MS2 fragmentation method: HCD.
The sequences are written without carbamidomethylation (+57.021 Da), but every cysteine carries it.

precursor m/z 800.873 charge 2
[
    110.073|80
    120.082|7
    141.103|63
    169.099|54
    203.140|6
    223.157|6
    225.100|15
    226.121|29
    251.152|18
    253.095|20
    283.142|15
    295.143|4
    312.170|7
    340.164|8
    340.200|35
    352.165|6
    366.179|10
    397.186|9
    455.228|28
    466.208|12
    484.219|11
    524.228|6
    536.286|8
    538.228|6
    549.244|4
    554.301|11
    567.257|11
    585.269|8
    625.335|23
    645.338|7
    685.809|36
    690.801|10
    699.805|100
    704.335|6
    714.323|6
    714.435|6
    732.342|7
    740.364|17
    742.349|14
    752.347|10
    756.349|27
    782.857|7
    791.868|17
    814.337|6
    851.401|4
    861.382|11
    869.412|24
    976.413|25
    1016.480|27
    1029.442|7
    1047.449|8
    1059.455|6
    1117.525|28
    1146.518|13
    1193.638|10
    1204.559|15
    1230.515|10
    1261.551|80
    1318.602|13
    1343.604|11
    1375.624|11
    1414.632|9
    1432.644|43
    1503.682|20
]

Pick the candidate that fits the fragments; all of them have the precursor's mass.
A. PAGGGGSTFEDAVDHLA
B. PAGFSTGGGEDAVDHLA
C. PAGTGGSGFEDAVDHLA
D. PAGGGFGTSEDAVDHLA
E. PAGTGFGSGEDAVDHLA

The answer is A. Per candidate, the matched b and y ions number 30 for A, 21 for B, 23 for C, 24 for D and 21 for E.

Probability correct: 99%
Assigned peaks:
- b15++, 699.81
- immonium H, 110.07
- b14, 1261.55
- a2, 141.10
- b2, 169.10
- y15, 1432.64
- y3, 340.20
- b3, 226.12
- y4, 455.23
- y10, 1117.53
- y9, 1016.48
- b16++, 756.35
- b11, 976.41
- y8, 869.41
- y6, 625.34
- y16, 1503.68
- int. DH, 253.10
- int. HL, 251.15
- y7, 740.36
- prec-H2O++, 791.87
- int. DH-CO, 225.10
- b4, 283.14
- y11, 1204.56
- b13, 1146.52
- y13, 1318.60
- b7-H2O, 466.21
- b7, 484.22
- y14, 1375.62
- b10, 861.38
- b8-H2O, 567.26
- y5, 554.30
- int. DHL, 366.18
- b15-H2O++, 690.80
- y16++, 752.35
- b6, 397.19
- y15-H2O, 1414.63
- b8, 585.27
- b5, 340.16
- y5-H2O, 536.29
- b12, 1047.45
- a5, 312.17
- b9, 732.34
- immonium F, 120.08
- b12-H2O, 1029.44
- b9-H2O, 714.32
- y2, 203.14
- int. HL-CO, 223.16
- int. VDH, 352.17
- y8-H2O, 851.40